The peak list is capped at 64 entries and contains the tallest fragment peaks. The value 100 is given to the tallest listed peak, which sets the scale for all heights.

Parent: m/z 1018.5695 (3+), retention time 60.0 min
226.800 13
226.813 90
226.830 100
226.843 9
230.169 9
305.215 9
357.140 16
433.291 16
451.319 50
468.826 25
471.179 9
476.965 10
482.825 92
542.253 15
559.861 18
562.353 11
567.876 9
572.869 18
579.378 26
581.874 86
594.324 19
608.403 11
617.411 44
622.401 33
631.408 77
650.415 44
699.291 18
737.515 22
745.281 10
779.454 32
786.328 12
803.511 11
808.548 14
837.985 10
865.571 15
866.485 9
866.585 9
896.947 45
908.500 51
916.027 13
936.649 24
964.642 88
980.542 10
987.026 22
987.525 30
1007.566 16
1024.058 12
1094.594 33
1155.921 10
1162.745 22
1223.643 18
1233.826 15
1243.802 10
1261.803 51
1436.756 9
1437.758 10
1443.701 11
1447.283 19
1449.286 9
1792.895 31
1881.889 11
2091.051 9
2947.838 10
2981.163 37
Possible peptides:
1. [TMTpro]-K[TMTpro]AGVPTVPGSDGGVESVEEAQK[TMTpro], 0.99
Mass error: +0.1 ppm
Explained intensity: 62%
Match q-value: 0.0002
Measured neutral mass: 3052.687 Da
Annotated peaks: cleaved tag = 305.215; PGSD internal = 357.140; b(3)^2 = 433.291; y(1) = 451.319; PGSDGG internal = 471.179; b(4)^2 = 482.825; y(2)-NH3 = 562.353; b(6)-H2O^2 = 572.869; y(2) = 579.378; b(6)^2 = 581.874; b(7)-H2O^2 = 622.401; b(7)^2 = 631.408; y(3) = 650.415; b(1) = 737.515; y(4) = 779.454; b(2) = 808.548; b(12)^2 = 837.985; b(3) = 865.571; y(15)^2 = 896.947; y(5) = 908.500; b(14)^2 = 916.027; a(4) = 936.649; b(4) = 964.642; b(15)^2 = 980.542; y(6) = 1007.566; b(16)^2 = 1024.058; y(7) = 1094.594; b(6) = 1162.745; y(8) = 1223.643; b(7)-H2O = 1243.802; b(7) = 1261.803; y(11) = 1436.756; y(11)+i = 1437.758; y(15) = 1792.895

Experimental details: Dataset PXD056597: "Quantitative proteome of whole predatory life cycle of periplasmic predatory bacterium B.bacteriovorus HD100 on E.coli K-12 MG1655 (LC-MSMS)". Sample species: Bdellovibrio bacteriovorus HD100. Recorded for this sample: strain: HD100 and K-12 MG1655; material: cell pellet; genotype: wild type; medium: Ca/HEPES buffer. Cleavage enzyme: trypsin. Measurements were performed with Orbitrap Fusion Lumos as the instrument.